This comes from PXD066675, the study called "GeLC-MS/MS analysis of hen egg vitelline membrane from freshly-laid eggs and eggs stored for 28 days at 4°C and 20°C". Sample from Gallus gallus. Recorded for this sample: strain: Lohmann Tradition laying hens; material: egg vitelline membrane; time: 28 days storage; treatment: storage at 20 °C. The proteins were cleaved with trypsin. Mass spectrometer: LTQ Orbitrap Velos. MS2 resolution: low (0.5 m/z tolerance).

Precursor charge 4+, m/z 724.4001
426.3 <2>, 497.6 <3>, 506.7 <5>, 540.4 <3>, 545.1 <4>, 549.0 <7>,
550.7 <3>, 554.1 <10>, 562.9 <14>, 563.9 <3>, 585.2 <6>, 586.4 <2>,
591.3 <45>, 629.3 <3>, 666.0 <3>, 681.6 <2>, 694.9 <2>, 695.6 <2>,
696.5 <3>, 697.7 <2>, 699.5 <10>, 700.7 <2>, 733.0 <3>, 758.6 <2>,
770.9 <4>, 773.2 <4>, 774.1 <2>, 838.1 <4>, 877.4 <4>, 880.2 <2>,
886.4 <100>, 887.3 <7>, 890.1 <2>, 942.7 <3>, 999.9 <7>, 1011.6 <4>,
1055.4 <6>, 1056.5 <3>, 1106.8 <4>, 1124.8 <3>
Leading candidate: GKGLTEIPTNLPETITEIRLEQNSIK (prob. 0.90)
Modified residues: none
Molecular formula: C126H216N34O43
Calculated monoisotopic mass: 2893.5761 Da
Mass error: -1.6 ppm
Explained intensity: 65%
Bond coverage: 4 of 25
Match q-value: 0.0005
Source protein: Slit homolog 2 protein (SLIT2, A0A8V0Y6V4)
Taxon: Gallus gallus
Stretches of unproven order: G1-I7, P8-N10, P12-E13, T14-K26
Ion assignments:
  554.1 b11-H2O^2
  562.9 b11^2
  591.3 y15^3
  699.5 b7
  773.2 y13^2
  886.4 y15^2
  942.7 y16^2
  1011.6 b10
  1124.8 b11